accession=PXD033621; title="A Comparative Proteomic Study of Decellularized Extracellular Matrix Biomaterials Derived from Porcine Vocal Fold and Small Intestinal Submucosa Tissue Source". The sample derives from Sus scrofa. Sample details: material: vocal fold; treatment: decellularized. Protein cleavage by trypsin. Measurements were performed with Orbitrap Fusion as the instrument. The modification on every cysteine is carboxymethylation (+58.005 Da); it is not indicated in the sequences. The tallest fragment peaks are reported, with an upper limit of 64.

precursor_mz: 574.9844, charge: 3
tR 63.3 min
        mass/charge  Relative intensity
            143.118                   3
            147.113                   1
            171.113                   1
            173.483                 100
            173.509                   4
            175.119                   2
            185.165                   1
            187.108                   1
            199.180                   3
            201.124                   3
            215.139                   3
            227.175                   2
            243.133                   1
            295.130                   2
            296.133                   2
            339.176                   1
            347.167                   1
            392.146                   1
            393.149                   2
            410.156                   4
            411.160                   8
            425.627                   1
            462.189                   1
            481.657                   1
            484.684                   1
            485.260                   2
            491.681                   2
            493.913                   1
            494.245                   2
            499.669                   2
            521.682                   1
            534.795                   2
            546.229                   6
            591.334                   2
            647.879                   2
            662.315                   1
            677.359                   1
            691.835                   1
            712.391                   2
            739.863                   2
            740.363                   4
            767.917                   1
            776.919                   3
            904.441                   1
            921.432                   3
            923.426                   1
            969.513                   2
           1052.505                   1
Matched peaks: {"y1 +K": 147.113, "y9": 969.513, "y9²⁺": 485.260, "y10²⁺ +V": 534.795, "y11²⁺ +L": 591.334, "y12²⁺ +L": 647.879, "y13²⁺ +E": 712.391, "y14²⁺ +E": 776.919, "b2 +GL": 171.113, "y14-H2O²⁺": 767.917, "a2": 143.118}
Peptide: GLEELLVGGSHLKENK
Confidence in the match: 0.90
Alternatives: -
Modified residues: none | Chemical formula: C75H127N21O25 | Calculated monoisotopic mass: 1721.9312 Da | Precursor error: +0.1 ppm | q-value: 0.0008 | Precursor neutral mass: 1721.931 Da